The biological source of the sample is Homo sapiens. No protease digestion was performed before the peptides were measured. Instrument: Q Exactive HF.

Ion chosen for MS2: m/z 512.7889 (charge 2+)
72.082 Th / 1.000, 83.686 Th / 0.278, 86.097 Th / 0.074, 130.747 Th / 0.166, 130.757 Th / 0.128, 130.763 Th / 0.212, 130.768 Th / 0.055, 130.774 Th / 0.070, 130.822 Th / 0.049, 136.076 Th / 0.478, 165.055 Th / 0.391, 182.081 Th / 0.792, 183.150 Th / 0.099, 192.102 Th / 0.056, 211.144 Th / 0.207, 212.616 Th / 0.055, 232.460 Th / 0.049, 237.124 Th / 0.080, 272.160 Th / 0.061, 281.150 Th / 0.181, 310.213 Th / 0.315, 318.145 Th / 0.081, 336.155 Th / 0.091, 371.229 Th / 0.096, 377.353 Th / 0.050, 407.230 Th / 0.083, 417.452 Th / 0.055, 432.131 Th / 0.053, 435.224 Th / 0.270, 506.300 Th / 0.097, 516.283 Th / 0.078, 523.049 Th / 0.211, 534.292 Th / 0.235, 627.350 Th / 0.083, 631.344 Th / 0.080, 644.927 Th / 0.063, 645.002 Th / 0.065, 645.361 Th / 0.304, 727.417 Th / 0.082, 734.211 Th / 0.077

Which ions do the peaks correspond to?
mz,ion
72.082,immonium V
86.097,immonium L/I
136.076,immonium Y
182.081,y_1
183.150,PL-CO internal
211.144,PL internal
237.124,a_2
272.160,TAV internal
281.150,y_2
310.213,VPL internal
318.145,b_3-H2O
336.155,b_3
371.229,TAVV internal
407.230,a_4
435.224,b_4
506.300,a_5
516.283,b_5-H2O
534.292,b_5
631.344,b_6

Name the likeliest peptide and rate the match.
YTAVVPLVY (prob. 99%)

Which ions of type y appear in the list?
y1 and y2.

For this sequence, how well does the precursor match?
Error in ppm: -0.8 (calculated m/z 512.7893).